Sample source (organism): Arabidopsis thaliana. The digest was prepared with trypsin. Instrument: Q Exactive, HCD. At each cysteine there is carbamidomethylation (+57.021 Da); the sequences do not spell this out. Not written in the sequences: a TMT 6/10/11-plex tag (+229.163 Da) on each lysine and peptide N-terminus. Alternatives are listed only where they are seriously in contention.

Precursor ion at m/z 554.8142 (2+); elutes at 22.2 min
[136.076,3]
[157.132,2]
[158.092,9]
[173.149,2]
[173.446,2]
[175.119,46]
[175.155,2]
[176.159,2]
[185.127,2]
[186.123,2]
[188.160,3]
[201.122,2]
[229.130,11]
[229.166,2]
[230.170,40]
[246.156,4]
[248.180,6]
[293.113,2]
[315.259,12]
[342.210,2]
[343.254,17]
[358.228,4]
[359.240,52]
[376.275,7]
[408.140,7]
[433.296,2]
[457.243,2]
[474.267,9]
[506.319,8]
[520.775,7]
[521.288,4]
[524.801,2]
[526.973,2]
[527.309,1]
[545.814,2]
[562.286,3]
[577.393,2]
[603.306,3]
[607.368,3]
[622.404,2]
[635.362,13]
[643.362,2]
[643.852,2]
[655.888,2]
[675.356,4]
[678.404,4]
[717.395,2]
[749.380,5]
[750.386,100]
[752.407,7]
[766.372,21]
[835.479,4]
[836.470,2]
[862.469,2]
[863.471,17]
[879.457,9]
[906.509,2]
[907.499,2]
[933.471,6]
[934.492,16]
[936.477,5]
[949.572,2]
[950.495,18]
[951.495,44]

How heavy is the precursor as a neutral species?
Neutral mass = 2 × (m/z − 1.00728) = 1107.614 Da.

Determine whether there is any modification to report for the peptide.
Negative.

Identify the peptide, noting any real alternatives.
IYEDIAR
Assignment confidence: very strong, 99%

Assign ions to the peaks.
136.076 [immonium Y], 157.132 [internal IA-CO], 158.092 [y1-NH3], 175.119 [y1], 185.127 [internal IA], 229.130 [y2-NH3], 230.170 [tag ion], 246.156 [y2], 293.113 [internal YE], 315.259 [a1], 342.210 [y3-NH3], 343.254 [b1], 359.240 [y3], 408.140 [internal YED], 457.243 [y4-NH3], 474.267 [y4], 506.319 [b2], 603.306 [y5], 607.368 [a3], 635.362 [b3], 750.386 [b4], 766.372 [y6], 835.479 [a5], 863.471 [b5]

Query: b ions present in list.
b1, b2, b3, b4 and b5.

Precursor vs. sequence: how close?
Calculation gives m/z 554.8136, hence an error of +1.0 ppm.

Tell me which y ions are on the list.
y1, y2, y3, y4, y5 and y6.